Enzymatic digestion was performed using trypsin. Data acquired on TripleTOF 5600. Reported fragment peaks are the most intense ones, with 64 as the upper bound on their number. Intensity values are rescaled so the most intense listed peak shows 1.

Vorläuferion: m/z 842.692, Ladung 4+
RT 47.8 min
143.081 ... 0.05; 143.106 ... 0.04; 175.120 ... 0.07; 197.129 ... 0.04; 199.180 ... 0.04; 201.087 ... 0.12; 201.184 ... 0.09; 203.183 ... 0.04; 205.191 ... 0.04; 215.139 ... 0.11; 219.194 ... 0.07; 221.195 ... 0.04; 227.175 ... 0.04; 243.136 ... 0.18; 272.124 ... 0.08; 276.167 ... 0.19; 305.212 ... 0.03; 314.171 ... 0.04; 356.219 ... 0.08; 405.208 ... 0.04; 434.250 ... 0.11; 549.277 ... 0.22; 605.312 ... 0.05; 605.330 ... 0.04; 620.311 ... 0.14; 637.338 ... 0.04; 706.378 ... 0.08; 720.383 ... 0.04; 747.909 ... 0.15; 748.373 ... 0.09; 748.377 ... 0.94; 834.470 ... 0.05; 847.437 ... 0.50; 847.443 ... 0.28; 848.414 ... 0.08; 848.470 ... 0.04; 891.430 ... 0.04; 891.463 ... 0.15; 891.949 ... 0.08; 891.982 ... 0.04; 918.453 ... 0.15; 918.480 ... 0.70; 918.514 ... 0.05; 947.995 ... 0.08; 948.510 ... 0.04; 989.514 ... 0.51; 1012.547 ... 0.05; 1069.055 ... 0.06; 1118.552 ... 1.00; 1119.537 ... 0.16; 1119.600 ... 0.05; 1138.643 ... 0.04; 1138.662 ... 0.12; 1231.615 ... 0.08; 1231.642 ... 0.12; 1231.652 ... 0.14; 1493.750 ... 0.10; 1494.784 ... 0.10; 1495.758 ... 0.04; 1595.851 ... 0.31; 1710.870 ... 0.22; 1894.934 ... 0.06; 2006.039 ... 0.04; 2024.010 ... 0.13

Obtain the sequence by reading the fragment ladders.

From precursor m/z 842.692 and charge 4+, the neutral mass comes to 3366.739 Da.

y ladder from the C-terminus, baseline water + proton = 19.018:
y1 175.120: +156.102 = R
y2 276.167: +101.047 = T
y3 405.208: +129.041 = E
y5 605.330: +200.122 = a gap that could be L/I + S, or T + V
y6 706.378: +101.048 = T
y7 1138.662: +432.284 = K(+304.21)
y(n) 1494.784: +356.122 = a gap of unknown composition
y(n) 1595.851: +101.067 = T
y(n) 1710.870: +115.019 = D
How far from the last y ion to MH+? 1656.88 = a gap of unknown composition

b series | from N-terminus | start H+ (1.007):
b1 434.250: +433.243 = E with the terminal +304.21
b2 549.277: +115.027 = D
b3 620.311: +71.034 = A
b4 748.377: +128.066 = Q
b5 847.443: +99.066 = V
b6 918.480: +71.037 = A
b7 989.514: +71.034 = A
b8 1118.552: +129.038 = E
b9 1231.652: +113.100 = L/I

b 1231.652 plus y 1710.870 differs from the neutral mass plus two protons by 426.23 = a gap of unknown composition

Partial sequence: [iTRAQ8plex]-EDAQVAAEL{426.23}DT{356.122}K[iTRAQ8plex]T{200.122}ETR. L stands for leucine or isoleucine, which have the same mass.

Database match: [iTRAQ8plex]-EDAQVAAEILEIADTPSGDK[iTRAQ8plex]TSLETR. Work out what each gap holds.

426.23 = LEIA (calculated 426.248)
356.122 = PSGD (calculated 356.133)
200.122 = SL (calculated 200.116)
Peptide mass: 3366.762 Da (calculated).

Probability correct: 99%
Fragment annotation: 143.081 = internal AA, 175.120 = y1+, 199.180 = internal IL-CO, 201.087 = internal AE, 227.175 = internal IL, 272.124 = internal AAE, 276.167 = y2+, 305.212 = cleaved tag, 314.171 = internal AEI, 356.219 = internal EIL, 405.208 = y3+, 434.250 = b1+, 549.277 = b2+, 605.330 = y5+, 620.311 = b3+, 706.378 = y6+, 720.383 = a4+, 747.909 = y11++, 748.377 = b4+, 847.437 = y13-NH3++, 847.443 = b5+, 891.463 = y14++, 918.480 = b6+, 947.995 = y15++, 989.514 = b7+, 1069.055 = y17++, 1118.552 = b8+, 1138.662 = y7+, 1231.652 = b9+, 1494.784 = y11+, 1595.851 = y12+, 1710.870 = y13+, 2006.039 = y16-H2O+, 2024.010 = y16+